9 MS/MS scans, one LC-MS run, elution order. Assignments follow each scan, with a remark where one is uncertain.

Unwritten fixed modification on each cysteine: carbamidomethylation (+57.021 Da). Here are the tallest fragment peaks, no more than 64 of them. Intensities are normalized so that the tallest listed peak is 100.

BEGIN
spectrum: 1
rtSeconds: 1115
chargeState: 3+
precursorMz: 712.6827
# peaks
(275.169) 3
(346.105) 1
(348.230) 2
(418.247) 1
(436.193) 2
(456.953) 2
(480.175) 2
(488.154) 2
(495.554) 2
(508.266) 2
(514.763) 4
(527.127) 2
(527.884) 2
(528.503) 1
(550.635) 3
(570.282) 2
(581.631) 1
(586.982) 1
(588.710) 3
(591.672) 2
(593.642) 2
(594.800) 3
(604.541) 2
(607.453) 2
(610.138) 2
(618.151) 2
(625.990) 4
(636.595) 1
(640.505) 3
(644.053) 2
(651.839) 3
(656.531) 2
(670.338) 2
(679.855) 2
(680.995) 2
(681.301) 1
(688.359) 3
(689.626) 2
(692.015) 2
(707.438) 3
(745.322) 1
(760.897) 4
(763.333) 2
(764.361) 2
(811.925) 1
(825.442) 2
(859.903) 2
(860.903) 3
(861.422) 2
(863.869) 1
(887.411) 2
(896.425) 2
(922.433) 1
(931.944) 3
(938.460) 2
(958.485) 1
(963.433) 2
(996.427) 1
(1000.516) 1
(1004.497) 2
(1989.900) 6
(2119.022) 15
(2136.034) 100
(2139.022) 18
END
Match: EDQDKFAVTSQNRAEAAQK
Posterior probability: 90%
Mass error: +0.9 ppm; Share of listed intensity explained: 49%; Protein match: Acetyl-CoA acetyltransferase (CCNA_00544, A0A0H3C5Q0)
Peak labels: 275.169 [y2], 488.154 [b4], 508.266 [y9²⁺], 651.839 [y12²⁺], 745.322 [b6-H2O], 760.897 [y14²⁺], 763.333 [b6], 887.411 [b16-NH3²⁺], 922.433 [b17-H2O²⁺], 1989.900 [b18], 2136.034 [precursor]

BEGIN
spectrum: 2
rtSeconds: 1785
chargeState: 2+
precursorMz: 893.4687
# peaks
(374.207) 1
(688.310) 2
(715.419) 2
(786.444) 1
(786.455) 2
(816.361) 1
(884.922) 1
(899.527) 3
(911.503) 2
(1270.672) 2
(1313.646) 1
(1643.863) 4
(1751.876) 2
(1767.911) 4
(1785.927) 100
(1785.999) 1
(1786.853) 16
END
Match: AAMNKGDQALALEVAQR
Posterior probability: 90%
Mass error: +1.4 ppm; Share of listed intensity explained: 81%; Protein match: PspA/IM30 family regulatory protein (CCNA_02447, A0A0H3CC43)
Peak labels: 374.207 [y3], 688.310 [b7], 715.419 [y6], 786.444 [y7], 816.361 [b8], 899.527 [y8], 1270.672 [y12], 1313.646 [b13], 1643.863 [y15], 1785.927 [precursor]

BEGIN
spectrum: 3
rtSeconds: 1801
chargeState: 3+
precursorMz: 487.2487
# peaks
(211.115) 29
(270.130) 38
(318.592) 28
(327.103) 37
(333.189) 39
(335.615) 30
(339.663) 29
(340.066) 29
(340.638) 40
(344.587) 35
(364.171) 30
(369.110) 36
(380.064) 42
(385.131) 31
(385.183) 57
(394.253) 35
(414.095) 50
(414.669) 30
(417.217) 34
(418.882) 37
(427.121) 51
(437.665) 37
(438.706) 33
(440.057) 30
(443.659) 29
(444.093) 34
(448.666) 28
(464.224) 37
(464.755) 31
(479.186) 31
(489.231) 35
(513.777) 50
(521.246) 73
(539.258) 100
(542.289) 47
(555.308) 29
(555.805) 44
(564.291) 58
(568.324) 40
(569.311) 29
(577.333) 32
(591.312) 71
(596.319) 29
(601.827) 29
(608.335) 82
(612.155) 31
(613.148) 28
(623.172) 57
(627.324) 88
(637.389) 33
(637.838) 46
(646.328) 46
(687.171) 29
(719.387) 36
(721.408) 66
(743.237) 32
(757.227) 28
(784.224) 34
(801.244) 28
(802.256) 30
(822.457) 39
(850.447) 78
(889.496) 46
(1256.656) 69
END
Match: WPRPALEAPGHTGA
Posterior probability: 90%
Mass error: -8.6 ppm; Share of listed intensity explained: 27%; Protein match: histidine kinase (CCNA_00248, A0A0H3C350)
Peak labels: 270.130 [y6²⁺], 385.183 [y4], 417.217 [b7-NH3²⁺], 521.246 [y6-H2O], 539.258 [y6], 591.312 [b5-NH3], 608.335 [b5], 721.408 [b6], 822.457 [a7], 850.447 [b7], 1256.656 [y13-NH3]

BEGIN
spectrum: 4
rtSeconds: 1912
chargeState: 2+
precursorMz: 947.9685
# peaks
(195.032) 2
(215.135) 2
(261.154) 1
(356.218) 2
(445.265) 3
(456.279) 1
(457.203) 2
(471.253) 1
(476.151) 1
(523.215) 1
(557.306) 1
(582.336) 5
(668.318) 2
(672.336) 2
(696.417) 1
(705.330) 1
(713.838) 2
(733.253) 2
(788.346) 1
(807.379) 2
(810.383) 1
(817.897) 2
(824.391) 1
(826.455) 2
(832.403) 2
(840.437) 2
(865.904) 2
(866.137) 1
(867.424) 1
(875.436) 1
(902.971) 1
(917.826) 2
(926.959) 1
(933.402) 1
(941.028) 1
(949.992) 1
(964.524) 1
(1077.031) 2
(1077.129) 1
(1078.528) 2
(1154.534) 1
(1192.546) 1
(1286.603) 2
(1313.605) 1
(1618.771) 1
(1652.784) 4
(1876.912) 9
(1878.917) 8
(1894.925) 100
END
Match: ELLNNSCTHMLHLAGGK
Posterior probability: 90%
Mass error: +1.9 ppm; Share of listed intensity explained: 63%; Protein match: ABC transporter ATP-binding protein (CCNA_01769, A0A0H3C913)
Peak labels: 215.135 [a2], 261.154 [y3], 356.218 [b3], 582.336 [y6], 817.897 [b14²⁺], 826.455 [y8], 865.904 [b16-H2O²⁺], 1313.605 [b11], 1652.784 [y15], 1894.925 [precursor]

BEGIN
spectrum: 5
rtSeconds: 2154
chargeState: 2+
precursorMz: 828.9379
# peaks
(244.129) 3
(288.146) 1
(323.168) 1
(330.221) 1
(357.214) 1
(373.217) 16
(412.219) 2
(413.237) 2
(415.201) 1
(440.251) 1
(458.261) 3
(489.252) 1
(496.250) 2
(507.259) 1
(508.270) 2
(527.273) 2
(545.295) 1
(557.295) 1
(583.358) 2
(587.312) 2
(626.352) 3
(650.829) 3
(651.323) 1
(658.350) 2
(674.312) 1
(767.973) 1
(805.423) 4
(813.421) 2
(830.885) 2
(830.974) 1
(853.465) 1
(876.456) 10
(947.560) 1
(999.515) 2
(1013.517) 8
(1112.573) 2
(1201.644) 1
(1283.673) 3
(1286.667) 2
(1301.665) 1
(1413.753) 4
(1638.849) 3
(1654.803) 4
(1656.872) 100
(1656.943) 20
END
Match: SGVLTSVHAFAVDPTR
Posterior probability: 99%
Mass error: -1.1 ppm; Share of listed intensity explained: 73%; Protein match: Heme chaperone-apocytochrome heme-lyase (CCNA_02848, A0A0H3CBM0)
Peak labels: 244.129 [b3], 357.214 [b4], 373.217 [y3], 440.251 [b5-H2O], 458.261 [b5], 507.259 [y9²⁺], 527.273 [b6-H2O], 545.295 [b6], 587.312 [y5], 626.352 [b7-H2O], 650.829 [y12²⁺], 658.350 [y6], 805.423 [y7], 876.456 [y8], 999.515 [b10], 1013.517 [y9], 1112.573 [y10], 1413.753 [y13], 1656.872 [precursor]

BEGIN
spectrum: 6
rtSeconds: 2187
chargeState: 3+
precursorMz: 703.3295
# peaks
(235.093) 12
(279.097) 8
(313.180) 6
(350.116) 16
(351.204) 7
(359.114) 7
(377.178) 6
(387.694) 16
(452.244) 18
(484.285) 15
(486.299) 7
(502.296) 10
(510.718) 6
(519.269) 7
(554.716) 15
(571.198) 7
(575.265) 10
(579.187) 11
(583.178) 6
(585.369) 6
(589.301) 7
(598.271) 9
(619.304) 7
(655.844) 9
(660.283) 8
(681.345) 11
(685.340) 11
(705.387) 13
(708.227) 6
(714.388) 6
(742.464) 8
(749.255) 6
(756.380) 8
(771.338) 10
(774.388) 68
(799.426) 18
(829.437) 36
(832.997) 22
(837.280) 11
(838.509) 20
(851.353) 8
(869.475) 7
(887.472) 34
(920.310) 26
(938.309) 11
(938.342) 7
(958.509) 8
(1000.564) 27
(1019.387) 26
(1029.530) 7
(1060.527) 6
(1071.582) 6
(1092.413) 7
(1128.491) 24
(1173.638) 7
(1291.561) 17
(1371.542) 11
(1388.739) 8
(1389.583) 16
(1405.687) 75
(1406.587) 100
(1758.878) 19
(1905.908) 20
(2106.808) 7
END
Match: M(+15.99)AMNDEETVALIAGGHTFGK
Posterior probability: 50%
Close rivals: MAM(+15.99)NDEETVALIAGGHTFGK (45%)
Protein match: Catalase-peroxidase (katG, O31066)
Peak labels, taking the likeliest candidate: 350.116 [b3], 351.204 [y3], 359.114 [int NDE], 387.694 [y8²⁺], 452.244 [y4], 579.187 [b5], 589.301 [y5], 685.340 [y7-H2O], 708.227 [b6], 756.380 [y8-H2O], 774.388 [y8], 837.280 [b7], 869.475 [y9-H2O], 887.472 [y9], 920.310 [b8-H2O], 938.309 [b8], 1000.564 [y10], 1019.387 [b9-H2O], 1071.582 [y11], 1758.878 [y17]

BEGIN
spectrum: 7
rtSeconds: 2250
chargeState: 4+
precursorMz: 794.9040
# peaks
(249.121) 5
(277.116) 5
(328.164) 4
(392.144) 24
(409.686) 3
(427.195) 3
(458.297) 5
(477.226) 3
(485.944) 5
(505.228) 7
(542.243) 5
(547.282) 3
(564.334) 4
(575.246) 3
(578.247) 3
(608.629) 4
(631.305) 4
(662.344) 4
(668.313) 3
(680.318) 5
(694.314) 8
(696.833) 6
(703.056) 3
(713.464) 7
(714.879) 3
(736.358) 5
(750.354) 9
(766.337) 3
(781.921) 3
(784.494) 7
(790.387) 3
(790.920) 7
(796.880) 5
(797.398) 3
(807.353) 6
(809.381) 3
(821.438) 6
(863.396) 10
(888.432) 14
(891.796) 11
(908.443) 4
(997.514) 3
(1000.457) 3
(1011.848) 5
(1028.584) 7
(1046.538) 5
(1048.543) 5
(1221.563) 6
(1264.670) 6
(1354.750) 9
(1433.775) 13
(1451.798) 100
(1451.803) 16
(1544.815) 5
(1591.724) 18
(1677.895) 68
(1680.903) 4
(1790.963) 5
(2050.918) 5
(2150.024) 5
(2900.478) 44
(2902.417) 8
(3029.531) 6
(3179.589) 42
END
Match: FEDLSVDHEGKEIPEPPMVDQAVRPLTK
Posterior probability: 99%
Mass error: +0.3 ppm; Share of listed intensity explained: 43%; Protein match: DNA recombination protein RmuC homolog (CCNA_00272, A0A0H3C465)
Peak labels: 249.121 [a2], 277.116 [b2], 392.144 [b3], 458.297 [y4], 505.228 [b4], 713.464 [y6], 750.354 [b13²⁺], 781.921 [y14-H2O²⁺], 784.494 [y7], 790.387 [precursor-H2O⁴⁺], 790.920 [y14²⁺], 863.396 [b15²⁺], 1354.750 [y12], 1433.775 [y13-H2O], 1451.803 [y13], 1677.895 [y15], 1790.963 [y16], 2050.918 [b18], 2150.024 [b19], 2900.478 [y26], 3029.531 [y27]

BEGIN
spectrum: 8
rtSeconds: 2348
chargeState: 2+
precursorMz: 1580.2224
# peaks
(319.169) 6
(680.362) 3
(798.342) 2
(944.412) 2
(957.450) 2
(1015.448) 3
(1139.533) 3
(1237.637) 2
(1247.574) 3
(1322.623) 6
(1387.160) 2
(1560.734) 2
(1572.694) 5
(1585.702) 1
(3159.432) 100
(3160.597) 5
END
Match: EVCGAPTTGAAPDIMSYDSATGTQVFVNSGR
Posterior probability: 60%
Peak labels: 319.169 [y3], 798.342 [b8-H2O], 944.412 [b10], 1015.448 [b11], 1322.623 [b14-H2O], 3159.432 [precursor]

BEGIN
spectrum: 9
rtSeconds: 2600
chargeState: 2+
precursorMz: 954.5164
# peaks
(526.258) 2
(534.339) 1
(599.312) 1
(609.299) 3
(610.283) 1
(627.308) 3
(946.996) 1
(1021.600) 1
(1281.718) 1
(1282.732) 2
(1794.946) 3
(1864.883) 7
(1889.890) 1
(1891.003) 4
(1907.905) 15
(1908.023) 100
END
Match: LPNNSTPYSSTIVFLVR
Posterior probability: 90%
Mass error: +1.6 ppm; Share of listed intensity explained: 79%; Protein match: ABC-type sulfate transport system, periplasmic component (CCNA_00288, A0A0H3C475)
Peak labels: 526.258 [b5], 534.339 [y4], 599.312 [a6], 609.299 [b6-H2O], 610.283 [b6-NH3], 627.308 [b6], 1021.600 [y9], 1281.718 [y11], 1794.946 [y16], 1908.023 [precursor]

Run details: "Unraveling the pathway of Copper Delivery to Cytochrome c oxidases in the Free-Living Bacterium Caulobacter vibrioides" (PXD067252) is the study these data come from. The sample analysed here came from Caulobacter vibrioides NA1000. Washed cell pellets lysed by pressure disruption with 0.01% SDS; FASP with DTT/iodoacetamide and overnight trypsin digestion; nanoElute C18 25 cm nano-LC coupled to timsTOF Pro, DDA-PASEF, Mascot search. The sample: strain: NA1000; material: whole cells. The digest was prepared with trypsin. Measurements were performed with timsTOF Pro as the instrument.